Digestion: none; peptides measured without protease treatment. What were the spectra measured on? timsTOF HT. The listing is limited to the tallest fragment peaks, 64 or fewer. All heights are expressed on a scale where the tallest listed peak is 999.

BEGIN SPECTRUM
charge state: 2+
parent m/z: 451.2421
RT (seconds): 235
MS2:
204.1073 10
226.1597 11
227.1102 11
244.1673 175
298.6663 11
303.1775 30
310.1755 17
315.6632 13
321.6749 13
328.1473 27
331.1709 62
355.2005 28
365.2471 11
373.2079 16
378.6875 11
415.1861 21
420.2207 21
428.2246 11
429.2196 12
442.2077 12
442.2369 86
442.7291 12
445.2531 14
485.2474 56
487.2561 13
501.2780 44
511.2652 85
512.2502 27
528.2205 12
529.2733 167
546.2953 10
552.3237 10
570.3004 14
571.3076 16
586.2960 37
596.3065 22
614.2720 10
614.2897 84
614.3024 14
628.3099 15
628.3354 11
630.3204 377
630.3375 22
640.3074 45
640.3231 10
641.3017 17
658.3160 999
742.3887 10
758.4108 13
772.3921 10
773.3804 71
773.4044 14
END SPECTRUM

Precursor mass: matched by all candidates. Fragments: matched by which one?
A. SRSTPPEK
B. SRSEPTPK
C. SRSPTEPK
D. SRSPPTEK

C
Per candidate, the matched b and y ions number 4 for A, 4 for B, 7 for C and 3 for D.

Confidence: 98%
Annotation: {"227.1102": "b2-NH3", "244.1673": "y2", "303.1775": "a3", "328.1473": "int PTE", "331.1709": "b3", "355.2005": "y3-H2O", "373.2079": "y3", "428.2246": "b4", "442.2369": "prec-H2O^2", "442.7291": "prec-NH3^2", "501.2780": "a5", "511.2652": "b5-H2O", "512.2502": "b5-NH3", "529.2733": "b5", "571.3076": "y5", "630.3204": "a6", "640.3074": "b6-H2O", "640.3231": "y6-H2O", "658.3160": "b6"}